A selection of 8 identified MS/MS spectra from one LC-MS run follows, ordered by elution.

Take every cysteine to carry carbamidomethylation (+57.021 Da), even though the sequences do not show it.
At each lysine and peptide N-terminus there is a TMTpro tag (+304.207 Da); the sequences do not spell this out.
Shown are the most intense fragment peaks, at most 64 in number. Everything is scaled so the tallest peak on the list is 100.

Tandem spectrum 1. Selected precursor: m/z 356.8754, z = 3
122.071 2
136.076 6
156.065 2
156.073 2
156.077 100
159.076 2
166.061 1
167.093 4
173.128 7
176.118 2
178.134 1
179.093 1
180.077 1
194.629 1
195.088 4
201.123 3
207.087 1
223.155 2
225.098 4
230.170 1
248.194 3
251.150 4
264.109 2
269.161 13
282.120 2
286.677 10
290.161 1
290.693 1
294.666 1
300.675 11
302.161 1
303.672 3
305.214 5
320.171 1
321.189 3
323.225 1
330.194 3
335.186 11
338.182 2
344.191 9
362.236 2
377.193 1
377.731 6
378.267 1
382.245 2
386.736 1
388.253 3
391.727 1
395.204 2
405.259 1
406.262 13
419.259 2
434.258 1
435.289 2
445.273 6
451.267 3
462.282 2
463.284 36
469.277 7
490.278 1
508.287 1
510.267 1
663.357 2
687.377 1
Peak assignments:
156.077	y1
167.093	int GH-CO
173.128	int SL-CO
195.088	int GH
201.123	int SL
207.087	int HS-H2O
225.098	int HS
251.150	y2-H2O
264.109	int GHS-H2O
269.161	y2
282.120	int GHS
294.666	y5-H2O 2+
300.675	b3 2+
303.672	y5 2+
305.214	tag ion
320.171	int HSL-H2O
335.186	b4-H2O 2+
338.182	int HSL
344.191	b4 2+
378.267	a1
382.245	y3
391.727	b5-H2O 2+
395.204	int GHSL
406.262	b1
435.289	a2
445.273	b2-H2O
451.267	y4-H2O
463.284	b2
469.277	y4
663.357	y6
687.377	b4
First choice: TGHSLLH
How sure: 99%
Alternative assignments: none close
Mods: only the fixed ones
Molecular formula: C41[13C]7H78N12[15N]2O13
From protein: Succinate dehydrogenase [ubiquinone] flavoprotein subunit, mitochondrial (Sdha, Q8K2B3)
Organism: Mus musculus
Observed mass: 1067.604 Da

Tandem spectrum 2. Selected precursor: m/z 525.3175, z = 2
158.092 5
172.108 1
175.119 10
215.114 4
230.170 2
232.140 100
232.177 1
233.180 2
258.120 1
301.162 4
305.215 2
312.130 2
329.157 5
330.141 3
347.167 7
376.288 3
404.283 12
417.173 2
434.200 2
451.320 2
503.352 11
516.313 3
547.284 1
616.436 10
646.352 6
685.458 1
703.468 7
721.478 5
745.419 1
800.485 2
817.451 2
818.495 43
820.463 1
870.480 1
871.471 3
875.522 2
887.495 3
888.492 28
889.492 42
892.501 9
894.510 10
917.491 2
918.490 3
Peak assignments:
158.092	y1-NH3
175.119	y1
215.114	y2-NH3
232.140	y2
305.215	tag ion
329.157	y3-H2O
330.141	y3-NH3
347.167	y3
376.288	a1
404.283	b1
417.173	y4-NH3
434.200	y4
503.352	b2
516.313	parent-H2O 2+
547.284	y5
616.436	b3
646.352	y6
685.458	b4-H2O
703.468	b4
800.485	b5-H2O
818.495	b5
875.522	b6
First choice: VVISN(deam)GR
How sure: 99%
Alternative assignments: none close
Mods: deamidation on N5
Molecular formula: C39[13C]7H81N11[15N]2O14
From protein: UDP-glucose:glycoprotein glucosyltransferase 1 (Uggt1, Q6P5E4)
Organism: Mus musculus
Observed mass: 1048.620 Da

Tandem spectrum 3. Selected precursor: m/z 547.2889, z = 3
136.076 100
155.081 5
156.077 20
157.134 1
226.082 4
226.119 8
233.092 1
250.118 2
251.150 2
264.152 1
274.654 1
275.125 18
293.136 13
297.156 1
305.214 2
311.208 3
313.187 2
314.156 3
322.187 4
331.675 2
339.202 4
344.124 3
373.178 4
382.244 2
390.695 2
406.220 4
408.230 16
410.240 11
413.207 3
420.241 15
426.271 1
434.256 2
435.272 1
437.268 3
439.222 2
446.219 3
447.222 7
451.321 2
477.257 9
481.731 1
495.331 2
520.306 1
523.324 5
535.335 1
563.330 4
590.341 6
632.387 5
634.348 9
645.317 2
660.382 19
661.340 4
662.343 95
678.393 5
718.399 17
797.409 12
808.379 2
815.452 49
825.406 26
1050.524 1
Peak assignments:
136.076	Imm-Y
155.081	int PG
156.077	y1
226.119	int PGA
251.150	int IH
275.125	y2-H2O
293.136	y2
305.214	tag ion
313.187	int GAIA
322.187	int AIH
339.202	int PGAI
406.220	y3
408.230	y8 2+
410.240	int PGAIA
420.241	b1
435.272	int IAIH
477.257	y4
520.306	a2
523.324	int PGAIAI
590.341	y5
634.348	a3
645.317	b3-NH3
662.343	b3
718.399	y7
797.409	a4
808.379	b4-NH3
815.452	y8
825.406	b4
1050.524	b7
First choice: DQNYPGAIAIHH
How sure: 99%
Alternative assignments: none close
Mods: only the fixed ones
Molecular formula: C67[13C]7H111N19[15N]2O21
From protein: Protease 1 (P15636)
Organism: Achromobacter lyticus
Observed mass: 1638.845 Da

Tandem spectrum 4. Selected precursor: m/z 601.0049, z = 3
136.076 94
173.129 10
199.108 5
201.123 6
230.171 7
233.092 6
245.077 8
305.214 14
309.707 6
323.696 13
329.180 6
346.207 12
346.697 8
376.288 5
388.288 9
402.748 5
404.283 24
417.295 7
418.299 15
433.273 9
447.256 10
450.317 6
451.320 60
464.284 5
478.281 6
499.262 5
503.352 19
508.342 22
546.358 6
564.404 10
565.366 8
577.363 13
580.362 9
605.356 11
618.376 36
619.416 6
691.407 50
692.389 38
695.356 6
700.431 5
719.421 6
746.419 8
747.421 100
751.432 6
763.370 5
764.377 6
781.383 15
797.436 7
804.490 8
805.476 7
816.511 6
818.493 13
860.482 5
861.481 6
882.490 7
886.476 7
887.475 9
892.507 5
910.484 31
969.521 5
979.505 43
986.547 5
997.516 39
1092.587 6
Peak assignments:
136.076	Imm-Y
173.129	int SL-CO
201.123	int SL
245.077	int DE
305.214	tag ion
346.207	y4 2+
376.288	a1
402.748	y5 2+
404.283	b1
451.320	y1
503.352	b2
508.342	y2
577.363	y3
618.376	b3
691.407	y4
719.421	a4
747.421	b4
804.490	y5
882.490	a5
910.484	b5
969.521	a6
979.505	b6-H2O
997.516	b6
1092.587	b7-H2O
First choice: VVDEYSLNS(-h2o)GK
How sure: 90%
Alternative assignments: none close
Mods: dehydration on S9
Molecular formula: C68[13C]14H131N15[15N]4O25
From protein: Hexokinase-1 (Hk1, P17710)
Organism: Mus musculus
Observed mass: 1799.993 Da

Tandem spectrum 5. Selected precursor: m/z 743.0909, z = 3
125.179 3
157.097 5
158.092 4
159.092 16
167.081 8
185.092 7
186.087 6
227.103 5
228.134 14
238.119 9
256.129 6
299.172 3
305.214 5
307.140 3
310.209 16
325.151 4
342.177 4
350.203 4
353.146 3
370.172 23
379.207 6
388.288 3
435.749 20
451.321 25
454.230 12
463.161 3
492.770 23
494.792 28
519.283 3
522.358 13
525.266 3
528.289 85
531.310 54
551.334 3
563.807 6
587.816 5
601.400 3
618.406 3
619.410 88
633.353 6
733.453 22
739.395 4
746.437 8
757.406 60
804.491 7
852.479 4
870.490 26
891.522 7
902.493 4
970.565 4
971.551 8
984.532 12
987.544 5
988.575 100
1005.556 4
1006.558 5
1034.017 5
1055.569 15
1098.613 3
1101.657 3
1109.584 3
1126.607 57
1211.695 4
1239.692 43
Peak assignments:
157.097	int PS-CO
158.092	int NA-CO
167.081	int PS-H2O
185.092	int PS
186.087	int NA
227.103	int EP
228.134	int LN
238.119	int PSA-H2O
256.129	int PSA
299.172	int LNA
305.214	tag ion
310.209	y3 2+
370.172	int PSAN
451.321	y1
454.230	int PELN
494.792	y7 2+
522.358	y2
525.266	int PELNA
531.310	b2
551.334	y8 2+
601.400	y3-H2O
619.410	y3
733.453	y4
739.395	b4-H2O
757.406	b4
804.491	y5
852.479	b5-H2O
870.490	b5
891.522	y6
970.565	y7-H2O
971.551	y7-NH3
984.532	b6
988.575	y7
1055.569	b7
1098.613	a8
1101.657	y8
1109.584	b8-NH3
1126.607	b8
1211.695	a9
1239.692	b9
First choice: PEPELNAAIPSANPAK
How sure: 99%
Alternative assignments: none close
Mods: only the fixed ones
Molecular formula: C87[13C]14H165N21[15N]4O30
From protein: Programmed cell death 6-interacting protein (Pdcd6ip, Q9WU78)
Organism: Mus musculus
Observed mass: 2226.251 Da

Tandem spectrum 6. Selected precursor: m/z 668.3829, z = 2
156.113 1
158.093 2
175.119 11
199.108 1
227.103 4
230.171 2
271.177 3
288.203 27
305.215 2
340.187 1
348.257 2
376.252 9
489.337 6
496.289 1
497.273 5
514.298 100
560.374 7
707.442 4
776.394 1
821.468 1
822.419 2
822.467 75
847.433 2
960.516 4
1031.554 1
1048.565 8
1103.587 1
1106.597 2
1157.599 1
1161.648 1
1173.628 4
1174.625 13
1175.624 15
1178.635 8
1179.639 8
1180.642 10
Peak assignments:
158.093	y1-NH3
175.119	y1
199.108	int PE-CO
227.103	int PE
271.177	y2-NH3
288.203	y2
305.215	tag ion
340.187	int PEL
348.257	a1
376.252	b1
489.337	b2
496.289	y4-H2O
497.273	y4-NH3
514.298	y4
560.374	b3
707.442	b4
776.394	y6
822.467	b5
847.433	y7
960.516	y8
1048.565	b7
1161.648	b8
First choice: ALAFDPELR
How sure: 99%
Alternative assignments: none close
Mods: only the fixed ones
Molecular formula: C55[13C]7H99N13[15N]2O17
From protein: Lethal(2) giant larvae protein homolog 1 (Llgl1, Q80Y17)
Organism: Mus musculus
Observed mass: 1334.751 Da

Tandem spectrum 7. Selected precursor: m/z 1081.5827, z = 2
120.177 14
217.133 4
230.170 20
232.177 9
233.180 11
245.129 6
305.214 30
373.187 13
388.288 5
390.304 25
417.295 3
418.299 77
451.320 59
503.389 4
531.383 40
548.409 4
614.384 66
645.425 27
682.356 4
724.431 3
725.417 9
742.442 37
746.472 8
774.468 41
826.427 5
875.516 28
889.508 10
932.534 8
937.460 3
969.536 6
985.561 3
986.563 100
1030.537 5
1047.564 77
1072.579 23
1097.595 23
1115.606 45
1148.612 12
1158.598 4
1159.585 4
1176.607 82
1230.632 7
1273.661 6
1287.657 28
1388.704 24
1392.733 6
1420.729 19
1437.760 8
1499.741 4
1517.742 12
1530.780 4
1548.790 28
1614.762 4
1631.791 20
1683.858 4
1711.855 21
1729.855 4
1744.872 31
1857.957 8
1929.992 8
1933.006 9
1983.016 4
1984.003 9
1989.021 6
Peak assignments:
217.133	int PF-CO
245.129	int PF
305.214	tag ion
373.187	int PFQ
390.304	a1
418.299	b1
451.320	y1
503.389	a2
531.383	b2
614.384	y2
645.425	b3
724.431	y3-H2O
725.417	y3-NH3
742.442	y3
746.472	a4
774.468	b4
875.516	b5
889.508	y4
932.534	b6
969.536	y5-NH3
986.563	y5
1030.537	b7-NH3
1047.564	b7
1072.579	parent-H2O 2+
1097.595	y6-H2O
1115.606	y6
1148.612	a8
1158.598	b8-H2O
1159.585	b8-NH3
1176.607	b8
1230.632	y7
1273.661	b9
1287.657	y8
1388.704	y9
1392.733	a10
1420.729	b10
1499.741	y10-H2O
1517.742	y10
1530.780	b11-H2O
1548.790	b11
1614.762	y11-NH3
1631.791	y11
1683.858	a12
1711.855	b12
1744.872	y12
First choice: LLNETGDEPFQYK
How sure: 99%
Alternative assignments: none close
Mods: only the fixed ones
Molecular formula: C86[13C]14H154N18[15N]4O30
Observed mass: 2161.151 Da

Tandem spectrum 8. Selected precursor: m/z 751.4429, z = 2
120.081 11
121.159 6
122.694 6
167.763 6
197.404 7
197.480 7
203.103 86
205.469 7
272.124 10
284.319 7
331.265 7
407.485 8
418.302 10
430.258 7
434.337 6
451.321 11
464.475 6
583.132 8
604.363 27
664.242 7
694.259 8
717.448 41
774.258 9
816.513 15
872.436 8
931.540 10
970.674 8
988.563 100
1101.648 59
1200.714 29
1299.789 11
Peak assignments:
203.103	y2
272.124	int VDG
418.302	b1
604.363	b3
717.448	b4
816.513	b5
931.540	b6
988.563	b7
1101.648	b8
1200.714	b9
1299.789	b10
First choice: LGELVDGLVVPS
How sure: 99%
Alternative assignments: none close
Mods: only the fixed ones
Molecular formula: C62[13C]7H117N13[15N]2O21
From protein: Vacuolar protein sorting-associated protein 52 homolog (Vps52, Q8C754)
Organism: Mus musculus
Observed mass: 1500.871 Da

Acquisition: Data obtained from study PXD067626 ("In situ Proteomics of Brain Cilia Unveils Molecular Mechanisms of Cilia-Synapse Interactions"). Sample organism: Mus musculus. Sample details: extract: streptavidin-enriched biotinylated proteins; fraction: fraction 5. The protein sample was treated with trypsin for digestion. The spectra were recorded with HCD fragmentation.